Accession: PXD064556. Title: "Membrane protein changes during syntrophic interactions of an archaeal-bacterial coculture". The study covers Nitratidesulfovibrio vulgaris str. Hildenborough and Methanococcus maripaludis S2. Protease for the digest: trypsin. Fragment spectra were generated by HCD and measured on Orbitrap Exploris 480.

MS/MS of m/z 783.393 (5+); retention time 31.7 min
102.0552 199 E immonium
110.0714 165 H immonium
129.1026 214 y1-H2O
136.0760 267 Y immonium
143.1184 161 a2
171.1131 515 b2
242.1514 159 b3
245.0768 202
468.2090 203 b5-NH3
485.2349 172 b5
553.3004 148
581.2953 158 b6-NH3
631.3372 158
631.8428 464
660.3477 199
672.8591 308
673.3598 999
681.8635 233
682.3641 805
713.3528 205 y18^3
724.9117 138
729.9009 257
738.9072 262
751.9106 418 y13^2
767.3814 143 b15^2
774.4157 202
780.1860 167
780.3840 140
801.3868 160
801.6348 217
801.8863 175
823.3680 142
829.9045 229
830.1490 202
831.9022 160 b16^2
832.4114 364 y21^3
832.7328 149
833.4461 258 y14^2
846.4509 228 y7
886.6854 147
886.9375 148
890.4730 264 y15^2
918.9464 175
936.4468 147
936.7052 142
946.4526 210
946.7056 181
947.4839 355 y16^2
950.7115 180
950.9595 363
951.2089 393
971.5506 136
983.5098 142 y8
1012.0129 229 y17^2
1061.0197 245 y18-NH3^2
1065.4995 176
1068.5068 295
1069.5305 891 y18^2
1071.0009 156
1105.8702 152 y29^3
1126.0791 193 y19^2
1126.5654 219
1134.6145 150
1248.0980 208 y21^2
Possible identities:
  IGAENLIGEHGDLVDEIDENNYGHVIIHGEKWQAK, 0.90
Modifications: none
Calculated monoisotopic mass: 3911.9078 Da
Share of listed intensity explained: 42%
Bond coverage: 15 of 34
Protein match: NfeD-like C-terminal domain-containing protein (MMP1035, Q6LYF6)
Position in protein: 75-109
Taxon: Methanococcus maripaludis
Residues whose order the peaks leave open: I1-G2, E4-N5, I7-V14, G23-I27, G29-K35